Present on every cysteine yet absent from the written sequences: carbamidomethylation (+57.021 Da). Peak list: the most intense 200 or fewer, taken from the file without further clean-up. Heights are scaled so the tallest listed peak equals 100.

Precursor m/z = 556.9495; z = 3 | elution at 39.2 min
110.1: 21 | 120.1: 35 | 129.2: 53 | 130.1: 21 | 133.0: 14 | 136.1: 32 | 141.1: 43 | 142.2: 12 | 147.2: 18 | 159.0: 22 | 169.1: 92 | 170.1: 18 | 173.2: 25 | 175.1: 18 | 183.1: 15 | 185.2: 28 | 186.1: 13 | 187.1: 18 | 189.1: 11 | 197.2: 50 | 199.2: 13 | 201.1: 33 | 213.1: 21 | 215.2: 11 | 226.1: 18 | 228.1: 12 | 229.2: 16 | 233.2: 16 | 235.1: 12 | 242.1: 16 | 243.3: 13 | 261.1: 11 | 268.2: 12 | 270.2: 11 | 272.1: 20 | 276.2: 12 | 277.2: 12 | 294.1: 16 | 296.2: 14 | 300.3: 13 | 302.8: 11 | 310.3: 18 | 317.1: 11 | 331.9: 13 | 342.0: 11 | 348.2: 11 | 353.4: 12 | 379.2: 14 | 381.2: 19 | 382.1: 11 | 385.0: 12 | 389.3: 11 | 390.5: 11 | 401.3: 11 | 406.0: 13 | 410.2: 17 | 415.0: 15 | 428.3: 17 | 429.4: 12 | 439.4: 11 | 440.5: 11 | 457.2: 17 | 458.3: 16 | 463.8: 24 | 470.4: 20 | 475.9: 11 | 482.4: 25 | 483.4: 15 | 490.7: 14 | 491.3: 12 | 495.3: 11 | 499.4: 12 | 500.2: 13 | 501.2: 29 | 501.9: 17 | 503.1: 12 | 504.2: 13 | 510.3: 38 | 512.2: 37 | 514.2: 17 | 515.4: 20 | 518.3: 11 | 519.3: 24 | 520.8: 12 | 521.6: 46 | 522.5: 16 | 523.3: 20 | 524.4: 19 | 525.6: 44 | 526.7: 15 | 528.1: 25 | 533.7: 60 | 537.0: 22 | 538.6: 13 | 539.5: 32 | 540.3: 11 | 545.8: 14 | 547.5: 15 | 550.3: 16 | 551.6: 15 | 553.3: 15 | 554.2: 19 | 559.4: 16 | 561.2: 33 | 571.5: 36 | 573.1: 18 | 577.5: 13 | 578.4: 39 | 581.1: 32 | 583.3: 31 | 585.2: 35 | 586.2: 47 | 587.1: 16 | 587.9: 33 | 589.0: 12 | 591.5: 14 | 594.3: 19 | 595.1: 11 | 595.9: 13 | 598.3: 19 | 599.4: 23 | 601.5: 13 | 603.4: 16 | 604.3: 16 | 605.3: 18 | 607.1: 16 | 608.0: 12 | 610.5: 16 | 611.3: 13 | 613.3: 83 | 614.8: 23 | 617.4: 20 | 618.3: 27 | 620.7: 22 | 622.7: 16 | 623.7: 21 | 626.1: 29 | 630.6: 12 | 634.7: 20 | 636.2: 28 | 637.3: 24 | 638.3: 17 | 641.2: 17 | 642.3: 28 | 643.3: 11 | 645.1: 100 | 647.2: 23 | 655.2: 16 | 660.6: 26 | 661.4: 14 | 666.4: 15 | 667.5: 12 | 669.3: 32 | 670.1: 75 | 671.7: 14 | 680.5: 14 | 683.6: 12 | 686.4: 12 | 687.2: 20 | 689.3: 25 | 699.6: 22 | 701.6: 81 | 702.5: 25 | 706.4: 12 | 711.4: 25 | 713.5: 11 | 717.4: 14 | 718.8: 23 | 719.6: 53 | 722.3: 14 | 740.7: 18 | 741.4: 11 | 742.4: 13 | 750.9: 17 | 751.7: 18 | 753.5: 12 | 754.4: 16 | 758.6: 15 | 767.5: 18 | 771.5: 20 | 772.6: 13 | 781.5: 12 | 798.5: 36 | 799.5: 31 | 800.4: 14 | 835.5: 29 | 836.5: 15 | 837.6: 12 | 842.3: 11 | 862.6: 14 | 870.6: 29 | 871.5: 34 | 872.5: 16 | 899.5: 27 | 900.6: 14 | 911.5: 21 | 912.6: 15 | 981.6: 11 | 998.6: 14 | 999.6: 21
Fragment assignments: 147.2 is y_1, 294.1 is y_2, 510.3 is y_4, 571.5 is y_9++, 701.6 is y_11++, 533.7 is y_13+++, 169.1 is b_2, 268.2 is b_3, 642.3 is b_6, 129.2 is y_1-H2O, 141.1 is a_2, 381.2 is y_3 or b_4, 645.1 is b_11++ or y_10++, 899.5 is b_8 or y_7, 120.1 is imm. F, 643.3 is b_6 M+1
Shortlist: {"APVLFNKEM(+15.99)IESM(+15.99)K": "99%"}
Formula: C73H121N17O23S2
Matched intensity: 16%
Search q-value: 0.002
Neutral mass: 1667.827 Da
Order not fixed by the main ion series: L4-F5, K7-I10, E11-S12

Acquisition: The peptides come from proteins digested with trypsin. What were the spectra measured on? Orbitrap Eclipse. Fragment tolerance: 0.5 m/z.